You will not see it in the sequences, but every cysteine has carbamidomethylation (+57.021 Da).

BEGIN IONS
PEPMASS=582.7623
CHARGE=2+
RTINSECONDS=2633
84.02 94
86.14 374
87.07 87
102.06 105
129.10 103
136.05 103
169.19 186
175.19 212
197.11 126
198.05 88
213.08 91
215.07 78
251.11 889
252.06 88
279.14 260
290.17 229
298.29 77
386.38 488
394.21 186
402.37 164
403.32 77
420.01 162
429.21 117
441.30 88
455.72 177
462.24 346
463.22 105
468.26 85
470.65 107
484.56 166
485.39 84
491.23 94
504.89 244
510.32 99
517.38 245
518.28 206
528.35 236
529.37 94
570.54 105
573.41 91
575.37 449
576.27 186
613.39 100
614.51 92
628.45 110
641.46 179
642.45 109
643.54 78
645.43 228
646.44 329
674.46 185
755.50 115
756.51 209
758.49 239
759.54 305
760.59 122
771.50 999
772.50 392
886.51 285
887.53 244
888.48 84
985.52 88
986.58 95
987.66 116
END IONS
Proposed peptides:
1) DYDPVLGDDR, 99%
PTMs: none | Chemical formula: C49H73N13O20 | Precursor error: +0.5 ppm | Cleavages seen: 7 of 9 | Neutral mass: 1163.510 Da | Residues whose order the peaks leave open: D1-Y2, G7-D8
Peak identities:
- 175.19: y(1)
- 290.17: y(2)
- 462.24: y(4)
- 575.37: y(5)
- 674.46: y(6)
- 771.50: y(7)
- 386.38: y(7)^2
- 886.51: y(8)
- 279.14: b(2)
- 394.21: b(3)
- 491.23: b(4)
- 251.11: a(2)
- 86.14: L/I immonium
- 136.05: Y immonium
- 576.27: y(5) 13C
- 772.50: y(7) 13C

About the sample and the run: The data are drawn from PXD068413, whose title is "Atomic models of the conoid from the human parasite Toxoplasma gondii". Origin (species): Toxoplasma gondii. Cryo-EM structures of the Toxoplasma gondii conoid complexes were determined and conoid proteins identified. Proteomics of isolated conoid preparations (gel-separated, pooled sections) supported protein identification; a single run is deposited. Isolated conoid preparation run on 12% Bis-Tris SDS-PAGE, lanes cut into three sections and pooled, in-gel trypsin digestion; 2 h gradient on C18 CSH nanocolumn, Orbitrap Eclipse OT-IT-HCD. Proteins were subjected to digestion with trypsin. MS instrument: Orbitrap Eclipse. Low-resolution MS/MS; allow 0.5 m/z on fragment masses.